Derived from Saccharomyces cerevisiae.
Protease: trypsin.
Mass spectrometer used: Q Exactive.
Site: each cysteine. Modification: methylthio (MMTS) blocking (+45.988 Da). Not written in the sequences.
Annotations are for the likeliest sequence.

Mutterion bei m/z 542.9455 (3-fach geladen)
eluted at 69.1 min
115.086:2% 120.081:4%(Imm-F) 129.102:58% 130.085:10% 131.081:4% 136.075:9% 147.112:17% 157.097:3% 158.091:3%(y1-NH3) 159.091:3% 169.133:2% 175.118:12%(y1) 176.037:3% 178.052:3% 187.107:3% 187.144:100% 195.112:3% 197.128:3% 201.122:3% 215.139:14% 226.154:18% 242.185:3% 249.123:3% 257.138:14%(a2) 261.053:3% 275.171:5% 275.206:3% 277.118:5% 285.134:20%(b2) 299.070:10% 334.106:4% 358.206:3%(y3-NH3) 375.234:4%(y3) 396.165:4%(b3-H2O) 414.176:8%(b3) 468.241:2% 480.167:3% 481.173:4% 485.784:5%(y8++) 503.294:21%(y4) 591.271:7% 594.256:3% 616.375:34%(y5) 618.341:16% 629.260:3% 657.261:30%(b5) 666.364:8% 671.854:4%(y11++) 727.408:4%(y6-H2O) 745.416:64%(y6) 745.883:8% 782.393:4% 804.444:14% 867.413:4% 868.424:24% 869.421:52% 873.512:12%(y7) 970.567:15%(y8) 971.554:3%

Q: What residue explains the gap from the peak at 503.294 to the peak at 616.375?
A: gap=113.081; residue=leucine or isoleucine (L/I); residue mass=113.084

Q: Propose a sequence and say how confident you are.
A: HFEENPKELQSLR [confident]

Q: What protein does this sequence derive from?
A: ATP-dependent RNA helicase DBP9 (DBP9, Q06218), residues 515 to 527.

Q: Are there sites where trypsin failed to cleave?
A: 1: after K7.

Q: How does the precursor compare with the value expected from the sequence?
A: Compared with the calculated m/z (542.9460), the error amounts to -0.9 ppm.

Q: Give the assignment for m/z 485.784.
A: m/z 485.784 is identified as y8++, representing the last 8 residues (PKELQSLR), charge 2+.